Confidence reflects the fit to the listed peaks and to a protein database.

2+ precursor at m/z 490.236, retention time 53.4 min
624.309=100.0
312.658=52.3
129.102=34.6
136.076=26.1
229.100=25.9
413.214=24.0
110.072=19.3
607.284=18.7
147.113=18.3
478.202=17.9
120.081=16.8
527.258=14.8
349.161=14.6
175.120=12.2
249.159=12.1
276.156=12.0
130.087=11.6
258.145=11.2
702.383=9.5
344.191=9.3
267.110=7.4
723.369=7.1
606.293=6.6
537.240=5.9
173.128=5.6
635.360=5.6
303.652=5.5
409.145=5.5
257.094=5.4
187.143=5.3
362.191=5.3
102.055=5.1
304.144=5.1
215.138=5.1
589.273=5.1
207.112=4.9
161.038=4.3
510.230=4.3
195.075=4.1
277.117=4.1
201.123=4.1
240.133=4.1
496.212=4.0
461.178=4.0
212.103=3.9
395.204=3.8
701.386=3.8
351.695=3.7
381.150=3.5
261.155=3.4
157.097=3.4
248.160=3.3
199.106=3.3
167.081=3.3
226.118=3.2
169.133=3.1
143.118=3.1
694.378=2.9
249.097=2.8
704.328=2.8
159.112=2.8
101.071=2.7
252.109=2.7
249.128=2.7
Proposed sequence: C[+39.9949]IVPNHEK (fair, 75%); or none of these (speculative, 25%)
Peak labels: 102.055 Imm-E, 110.072 Imm-H, 129.102 y(1)-H2O, 130.087 y(1)-NH3, 147.113 y(1), 212.103 internal PN, 229.100 a(2), 249.097 internal HE-H2O, 252.109 internal NH, 257.094 b(2), 258.145 y(2)-H2O, 267.110 internal HE, 276.156 y(2), 303.652 y(5)-H2O++, 304.144 y(5)-NH3++, 312.658 y(5)++, 349.161 internal PNH, 362.191 y(6)++, 381.150 internal NHE, 395.204 y(3)-H2O, 413.214 y(3), 478.202 internal PNHE, 510.230 y(4)-NH3, 527.258 y(4), 606.293 y(5)-H2O, 607.284 y(5)-NH3, 624.309 y(5)

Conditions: Taxonomy: Mus musculus. Experimental condition: genotype: wild type; material: lung; extract: integral membrane fraction (carbonate-extracted); time: adult. Peptides were generated by digestion with trypsin.